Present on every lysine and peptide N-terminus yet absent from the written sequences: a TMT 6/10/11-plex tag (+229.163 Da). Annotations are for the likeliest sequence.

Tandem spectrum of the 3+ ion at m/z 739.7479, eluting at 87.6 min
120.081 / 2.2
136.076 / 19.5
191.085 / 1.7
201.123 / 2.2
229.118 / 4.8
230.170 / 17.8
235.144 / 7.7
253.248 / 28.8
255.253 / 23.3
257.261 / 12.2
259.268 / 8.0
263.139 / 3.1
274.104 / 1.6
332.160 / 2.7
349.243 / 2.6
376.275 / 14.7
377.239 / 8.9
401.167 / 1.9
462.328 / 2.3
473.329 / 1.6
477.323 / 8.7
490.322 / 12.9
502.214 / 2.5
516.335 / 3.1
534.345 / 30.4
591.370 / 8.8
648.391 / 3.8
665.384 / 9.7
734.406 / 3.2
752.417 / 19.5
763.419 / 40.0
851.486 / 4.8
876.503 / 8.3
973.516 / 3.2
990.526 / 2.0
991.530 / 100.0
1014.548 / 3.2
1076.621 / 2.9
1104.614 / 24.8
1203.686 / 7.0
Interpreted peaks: 376.275 (y1 +K), 477.323 (y2 +T), 534.345 (y3 +G), 665.384 (y4 +M), 752.417 (y5 +S), 851.486 (y6 +V), 1014.548 (y7 +Y), 377.239 (b1 +F), 490.322 (b2 +I), 591.370 (b3 +T), 648.391 (b4 +G), 763.419 (b5 +D), 876.503 (b6 +L), 991.530 (b7 +D), 1104.614 (b8 +L), 1203.686 (b9 +V), 516.335 (y3-18), 734.406 (y5-18), 973.516 (b7-18), 349.243 (a1), 462.328 (a2), 1076.621 (a8), 201.123 (DL-28 internal), 229.118 (DL internal), 235.144 (VY-28 internal), 263.139 (VY internal), 274.104 (TGD internal), 401.167 (GDLD internal), 120.081 (imm. F), 136.076 (imm. Y), 230.170 (whole tag)
Top hit: FITGDLDLVYVSMGTK (0.99)
Share of listed intensity explained: 82%
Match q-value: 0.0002
Order not fixed by the main ion series: none

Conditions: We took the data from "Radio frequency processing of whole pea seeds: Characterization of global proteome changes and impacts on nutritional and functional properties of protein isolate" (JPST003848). The sample was obtained from Lathyrus oleraceus subsp. oleraceus. Sample details: material: seed protein isolate. enzyme=trypsin. Instrument = Q Exactive.